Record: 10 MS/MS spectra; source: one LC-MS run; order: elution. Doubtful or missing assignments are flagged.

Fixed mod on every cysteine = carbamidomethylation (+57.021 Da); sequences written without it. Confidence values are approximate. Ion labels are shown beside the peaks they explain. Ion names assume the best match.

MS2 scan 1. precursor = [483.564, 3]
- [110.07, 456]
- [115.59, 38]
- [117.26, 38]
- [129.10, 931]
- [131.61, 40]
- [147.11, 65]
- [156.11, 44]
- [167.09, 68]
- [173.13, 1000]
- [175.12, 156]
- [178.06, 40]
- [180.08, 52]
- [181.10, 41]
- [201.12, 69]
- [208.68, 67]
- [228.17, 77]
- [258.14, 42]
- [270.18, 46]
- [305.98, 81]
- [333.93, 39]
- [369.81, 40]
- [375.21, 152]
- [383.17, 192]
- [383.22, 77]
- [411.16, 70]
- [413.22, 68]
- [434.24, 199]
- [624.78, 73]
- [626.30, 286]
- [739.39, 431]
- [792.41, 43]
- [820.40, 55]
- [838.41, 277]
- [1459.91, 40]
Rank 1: no confident match
Measured neutral mass: 1447.670 Da

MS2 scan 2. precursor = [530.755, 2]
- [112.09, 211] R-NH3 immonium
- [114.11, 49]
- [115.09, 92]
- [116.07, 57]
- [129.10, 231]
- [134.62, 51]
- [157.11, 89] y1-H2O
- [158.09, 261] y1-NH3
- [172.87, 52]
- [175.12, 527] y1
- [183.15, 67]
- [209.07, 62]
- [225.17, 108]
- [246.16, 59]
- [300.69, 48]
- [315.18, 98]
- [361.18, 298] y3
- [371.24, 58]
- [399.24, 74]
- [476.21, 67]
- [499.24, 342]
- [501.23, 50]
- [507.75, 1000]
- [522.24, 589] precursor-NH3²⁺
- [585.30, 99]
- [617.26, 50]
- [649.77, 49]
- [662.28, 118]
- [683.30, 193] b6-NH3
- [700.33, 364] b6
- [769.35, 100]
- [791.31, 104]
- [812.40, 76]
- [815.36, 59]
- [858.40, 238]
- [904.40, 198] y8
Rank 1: RSTPEEEGR
Certainty: possible, 55%
Next best: anything else, possible, 45%
Measured neutral mass: 1059.495 Da

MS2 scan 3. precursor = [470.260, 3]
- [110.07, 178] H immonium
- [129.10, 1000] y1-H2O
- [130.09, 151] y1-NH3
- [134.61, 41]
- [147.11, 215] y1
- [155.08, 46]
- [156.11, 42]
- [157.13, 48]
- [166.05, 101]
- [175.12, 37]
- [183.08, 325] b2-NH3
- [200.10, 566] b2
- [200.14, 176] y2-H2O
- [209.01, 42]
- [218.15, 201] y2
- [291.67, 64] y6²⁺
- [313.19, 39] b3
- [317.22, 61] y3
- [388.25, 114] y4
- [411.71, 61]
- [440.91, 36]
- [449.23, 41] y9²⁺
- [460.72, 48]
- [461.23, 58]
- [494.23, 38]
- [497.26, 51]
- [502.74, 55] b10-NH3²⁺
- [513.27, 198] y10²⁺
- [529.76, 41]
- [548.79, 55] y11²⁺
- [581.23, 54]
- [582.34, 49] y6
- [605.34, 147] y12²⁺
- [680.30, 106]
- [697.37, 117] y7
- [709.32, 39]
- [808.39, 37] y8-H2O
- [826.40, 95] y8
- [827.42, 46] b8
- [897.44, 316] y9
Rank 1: AQLAKAEDGHAVAK
Certainty: probable, 90%
Molecular formula: C60H101N19O20
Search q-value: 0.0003
Protein match: Lamin-B2 (LMNB2, Q03252)
Protein's organism: Homo sapiens
Measured neutral mass: 1407.758 Da

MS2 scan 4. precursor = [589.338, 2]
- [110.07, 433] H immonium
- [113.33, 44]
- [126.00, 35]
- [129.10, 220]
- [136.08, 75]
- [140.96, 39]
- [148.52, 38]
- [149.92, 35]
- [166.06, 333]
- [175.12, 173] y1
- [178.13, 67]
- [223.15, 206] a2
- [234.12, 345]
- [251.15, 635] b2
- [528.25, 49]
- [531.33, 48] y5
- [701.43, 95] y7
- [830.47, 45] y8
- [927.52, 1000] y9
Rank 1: LHPEGLGLSVR
Certainty: confident, 99%
Molecular formula: C52H88N16O15
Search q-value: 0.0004
Protein match: Harmonin (USH1C, Q9Y6N9)
Protein's organism: Homo sapiens
Measured neutral mass: 1176.661 Da

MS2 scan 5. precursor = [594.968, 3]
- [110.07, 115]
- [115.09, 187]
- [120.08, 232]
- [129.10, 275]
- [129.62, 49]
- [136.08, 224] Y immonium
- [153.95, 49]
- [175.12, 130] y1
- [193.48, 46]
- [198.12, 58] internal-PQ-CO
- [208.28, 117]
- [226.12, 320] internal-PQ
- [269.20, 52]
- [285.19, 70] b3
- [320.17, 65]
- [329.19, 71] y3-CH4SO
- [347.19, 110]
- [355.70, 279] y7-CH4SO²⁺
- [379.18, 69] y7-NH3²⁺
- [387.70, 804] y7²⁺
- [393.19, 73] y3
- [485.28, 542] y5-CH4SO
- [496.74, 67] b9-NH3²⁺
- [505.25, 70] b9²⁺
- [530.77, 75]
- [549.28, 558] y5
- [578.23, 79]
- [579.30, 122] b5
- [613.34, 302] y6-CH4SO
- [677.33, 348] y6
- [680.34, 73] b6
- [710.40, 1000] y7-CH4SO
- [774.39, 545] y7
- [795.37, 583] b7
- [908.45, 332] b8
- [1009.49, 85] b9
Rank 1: KGVYMTDITPQGVAM[Oxidation]R
Certainty: confident, 99%
Molecular formula: C76H127N21O24S2
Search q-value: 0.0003
Measured neutral mass: 1781.882 Da

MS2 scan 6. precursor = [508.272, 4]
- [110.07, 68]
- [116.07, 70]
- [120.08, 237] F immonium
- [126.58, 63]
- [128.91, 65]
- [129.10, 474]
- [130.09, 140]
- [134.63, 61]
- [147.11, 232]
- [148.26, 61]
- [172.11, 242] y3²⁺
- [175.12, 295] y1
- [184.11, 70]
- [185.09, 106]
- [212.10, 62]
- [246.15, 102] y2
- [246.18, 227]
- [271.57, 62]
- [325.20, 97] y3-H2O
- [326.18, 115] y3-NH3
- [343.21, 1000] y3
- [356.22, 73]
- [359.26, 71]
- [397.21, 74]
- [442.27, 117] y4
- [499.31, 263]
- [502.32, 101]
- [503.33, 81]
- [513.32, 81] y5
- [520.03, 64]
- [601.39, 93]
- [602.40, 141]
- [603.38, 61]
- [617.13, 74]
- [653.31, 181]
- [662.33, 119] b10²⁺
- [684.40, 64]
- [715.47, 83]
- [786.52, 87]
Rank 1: EMFKDFQLRQPPAVPAR
Certainty: probable, 90%
Molecular formula: C92H144N26O24S
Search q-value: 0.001
Protein match: Disabled homolog 2 (DAB2, P98082)
Protein's organism: Homo sapiens
Measured neutral mass: 2029.059 Da

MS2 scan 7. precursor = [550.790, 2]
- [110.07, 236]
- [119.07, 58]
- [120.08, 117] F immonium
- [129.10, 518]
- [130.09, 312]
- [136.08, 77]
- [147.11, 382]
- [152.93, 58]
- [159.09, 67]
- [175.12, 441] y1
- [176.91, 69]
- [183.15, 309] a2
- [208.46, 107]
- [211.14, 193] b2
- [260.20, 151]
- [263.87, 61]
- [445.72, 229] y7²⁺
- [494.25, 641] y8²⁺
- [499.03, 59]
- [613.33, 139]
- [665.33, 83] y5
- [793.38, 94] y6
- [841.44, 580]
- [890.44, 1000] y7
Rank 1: LPPQDFLDR
Certainty: probable, 95%
Molecular formula: C50H77N13O15
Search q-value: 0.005
Protein match: Cytoskeleton-associated protein 4 (CKAP4, Q07065)
Protein's organism: Homo sapiens
Measured neutral mass: 1099.565 Da

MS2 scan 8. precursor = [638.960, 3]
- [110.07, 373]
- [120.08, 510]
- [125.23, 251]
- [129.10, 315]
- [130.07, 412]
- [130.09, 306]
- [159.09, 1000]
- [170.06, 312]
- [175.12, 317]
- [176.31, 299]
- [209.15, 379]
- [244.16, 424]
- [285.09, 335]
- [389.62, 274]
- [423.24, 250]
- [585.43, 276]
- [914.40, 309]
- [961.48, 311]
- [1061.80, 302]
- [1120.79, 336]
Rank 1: no peptide assigned
Measured neutral mass: 1913.858 Da

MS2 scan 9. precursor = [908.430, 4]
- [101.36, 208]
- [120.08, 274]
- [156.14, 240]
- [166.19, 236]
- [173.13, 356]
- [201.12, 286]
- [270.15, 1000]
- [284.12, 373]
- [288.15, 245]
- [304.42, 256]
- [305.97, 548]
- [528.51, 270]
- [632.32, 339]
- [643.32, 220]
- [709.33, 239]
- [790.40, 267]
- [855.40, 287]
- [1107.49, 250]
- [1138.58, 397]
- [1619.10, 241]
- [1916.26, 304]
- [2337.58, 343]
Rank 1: no peptide assigned
Measured neutral mass: 3629.691 Da

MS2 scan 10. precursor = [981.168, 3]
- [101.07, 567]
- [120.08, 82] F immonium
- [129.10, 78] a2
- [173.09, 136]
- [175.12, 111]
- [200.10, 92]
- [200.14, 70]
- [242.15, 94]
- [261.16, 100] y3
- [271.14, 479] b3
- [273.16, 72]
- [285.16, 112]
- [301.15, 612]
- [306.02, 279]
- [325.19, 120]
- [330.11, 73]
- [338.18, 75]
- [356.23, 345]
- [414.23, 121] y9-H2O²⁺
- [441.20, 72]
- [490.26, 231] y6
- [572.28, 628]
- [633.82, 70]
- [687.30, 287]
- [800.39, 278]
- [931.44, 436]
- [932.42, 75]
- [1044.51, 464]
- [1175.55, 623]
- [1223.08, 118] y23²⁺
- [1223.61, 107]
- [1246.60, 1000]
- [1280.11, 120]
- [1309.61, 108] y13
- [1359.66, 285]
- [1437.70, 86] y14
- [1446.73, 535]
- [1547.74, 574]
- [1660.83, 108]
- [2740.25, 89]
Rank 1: VGNIIDTMITDAFLKADDYIEITGAGGK
Certainty: possible, 60%
Next best: anything else, possible, 40%
Measured neutral mass: 2940.482 Da

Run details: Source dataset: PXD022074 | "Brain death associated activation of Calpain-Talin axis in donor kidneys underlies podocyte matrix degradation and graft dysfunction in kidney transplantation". The sample was taken from Homo sapiens. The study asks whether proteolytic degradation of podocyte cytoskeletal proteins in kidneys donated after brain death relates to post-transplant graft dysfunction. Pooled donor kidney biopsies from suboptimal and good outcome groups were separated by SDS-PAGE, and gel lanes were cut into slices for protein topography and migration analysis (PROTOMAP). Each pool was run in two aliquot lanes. Sample details: run type: fraction series; material: kidney cortex biopsy, pooled; fraction: gel slice 11. Protein digestion was performed with trypsin. Source instrument: Q Exactive HF.